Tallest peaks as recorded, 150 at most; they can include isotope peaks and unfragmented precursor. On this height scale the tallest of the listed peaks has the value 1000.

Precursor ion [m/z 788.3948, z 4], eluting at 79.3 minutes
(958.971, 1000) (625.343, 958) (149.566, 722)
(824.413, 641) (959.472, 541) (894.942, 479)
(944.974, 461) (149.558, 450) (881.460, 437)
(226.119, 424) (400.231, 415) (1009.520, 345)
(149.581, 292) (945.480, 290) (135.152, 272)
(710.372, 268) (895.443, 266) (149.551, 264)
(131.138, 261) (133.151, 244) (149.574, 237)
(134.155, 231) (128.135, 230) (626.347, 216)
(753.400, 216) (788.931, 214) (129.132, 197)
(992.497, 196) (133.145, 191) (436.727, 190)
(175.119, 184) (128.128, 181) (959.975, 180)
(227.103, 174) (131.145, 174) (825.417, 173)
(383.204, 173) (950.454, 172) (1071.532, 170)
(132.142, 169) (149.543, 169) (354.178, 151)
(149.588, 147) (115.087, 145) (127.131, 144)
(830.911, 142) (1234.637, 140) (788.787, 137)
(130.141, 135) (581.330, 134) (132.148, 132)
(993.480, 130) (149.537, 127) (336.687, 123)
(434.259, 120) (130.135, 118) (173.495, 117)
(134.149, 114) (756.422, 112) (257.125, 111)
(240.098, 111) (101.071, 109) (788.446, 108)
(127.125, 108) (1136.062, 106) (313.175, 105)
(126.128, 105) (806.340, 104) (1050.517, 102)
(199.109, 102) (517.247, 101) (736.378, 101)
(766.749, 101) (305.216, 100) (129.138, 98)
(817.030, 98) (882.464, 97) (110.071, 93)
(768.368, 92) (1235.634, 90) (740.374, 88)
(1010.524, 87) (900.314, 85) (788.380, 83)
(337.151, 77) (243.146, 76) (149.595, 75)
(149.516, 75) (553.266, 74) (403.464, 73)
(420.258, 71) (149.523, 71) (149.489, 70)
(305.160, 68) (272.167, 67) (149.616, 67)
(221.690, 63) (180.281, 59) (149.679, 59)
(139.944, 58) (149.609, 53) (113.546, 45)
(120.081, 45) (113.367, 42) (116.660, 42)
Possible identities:
- [TMTpro]-EFENPEVPREEQQPQQQQPQPQR: 0.99
Modified residues: a TMTpro tag on the N-terminus | Mass error: +1.6 ppm | Intensity explained: 65% | Cleavages seen: 14 of 22 | Taxon: Mus musculus | Observed mass: 3149.550 Da
Fragment ions:
mz,ion
175.119,y1
400.231,y3
625.343,y5
313.175,y5++
753.400,y6
881.460,y7
1009.520,y8
1234.637,y10
434.259,b1
581.330,b2
710.372,b3
824.413,b4
1050.517,b6
830.911,b11++
894.942,b12++
958.971,b13++
1071.532,b15++
383.204,y3-NH3
736.378,y6-NH3
992.497,y8-NH3
950.454,b13-NH3++
199.109,internal PE-CO
226.119,internal QP
227.103,internal PE
257.125,internal QQ
354.178,internal QQP
768.368,internal PREEQQ
101.071,imm. Q
120.081,imm. F
305.216,cleaved tag
126.128,reporter ion
127.125,reporter ion
127.131,reporter ion
128.128,reporter ion
128.135,reporter ion
129.132,reporter ion
129.138,reporter ion
130.135,reporter ion
130.141,reporter ion
131.138,reporter ion
131.145,reporter ion
132.142,reporter ion
132.148,reporter ion
133.145,reporter ion
133.151,reporter ion
134.149,reporter ion
134.155,reporter ion
135.152,reporter ion
626.347,y5 iso1
825.417,b4 iso1
882.464,y7 iso1
895.443,b12++ iso1
959.472,b13++ iso1
959.975,b13++ iso2
1010.524,y8 iso1
1235.634,y10 iso1

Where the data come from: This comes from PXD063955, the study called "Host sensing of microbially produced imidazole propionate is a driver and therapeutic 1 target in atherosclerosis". Sample: Mus musculus. enzyme=trypsin. The mass spectrometer used was Orbitrap Fusion, with HCD as the fragmentation method.